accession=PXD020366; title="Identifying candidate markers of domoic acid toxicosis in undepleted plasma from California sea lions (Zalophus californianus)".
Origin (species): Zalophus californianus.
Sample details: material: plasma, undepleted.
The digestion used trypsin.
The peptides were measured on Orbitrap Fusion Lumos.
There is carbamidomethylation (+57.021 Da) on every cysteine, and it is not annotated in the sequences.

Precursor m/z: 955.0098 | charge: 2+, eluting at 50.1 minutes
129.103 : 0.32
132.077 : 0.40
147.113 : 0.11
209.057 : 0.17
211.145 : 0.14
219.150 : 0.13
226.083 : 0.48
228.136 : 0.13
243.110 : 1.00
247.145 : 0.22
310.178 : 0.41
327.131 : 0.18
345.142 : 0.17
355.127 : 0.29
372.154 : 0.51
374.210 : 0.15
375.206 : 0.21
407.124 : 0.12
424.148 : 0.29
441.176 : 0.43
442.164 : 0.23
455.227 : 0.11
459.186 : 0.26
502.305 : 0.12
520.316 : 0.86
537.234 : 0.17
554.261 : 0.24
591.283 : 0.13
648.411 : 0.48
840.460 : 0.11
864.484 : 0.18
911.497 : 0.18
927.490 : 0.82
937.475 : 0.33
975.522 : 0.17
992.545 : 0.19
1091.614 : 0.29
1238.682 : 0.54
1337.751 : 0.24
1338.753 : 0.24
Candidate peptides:
* NQESLVFVQTDKPIYK	0.99
Modified residues: none; Mass error: +3.0 ppm; Intensity explained: 76%; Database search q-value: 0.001; Protein match: Alpha-2-macroglobulin (LOC113922167, A0A6J2D0A8); Residues: 124-139; Organism: Zalophus californianus; Order not shown by the fragments: N1-Q2, T10-D11, P13-I14
Annotated peaks: 243.11 b2 | 520.32 y4 | 1238.68 y10 | 372.15 b3 | 226.08 b2-NH3 | 648.41 y5 | 441.18 b4-H2O | 310.18 y2 | 129.10 y1-H2O | 355.13 b3-NH3 | 1091.61 y9 | 459.19 b4 | 554.26 b5-H2O | 1338.75 y11 isotope | 1337.75 y11 | 442.16 b4-NH3 | 247.15 VF internal | 375.21 FVQ internal | 992.55 y8 | 864.48 y7 | 327.13 QES-H2O internal | 345.14 QES internal | 975.52 y8-NH3 | 374.21 PIY internal | 211.15 PI internal | 228.14 VQ internal | 219.15 VF-CO internal | 502.31 y4-H2O | 147.11 y1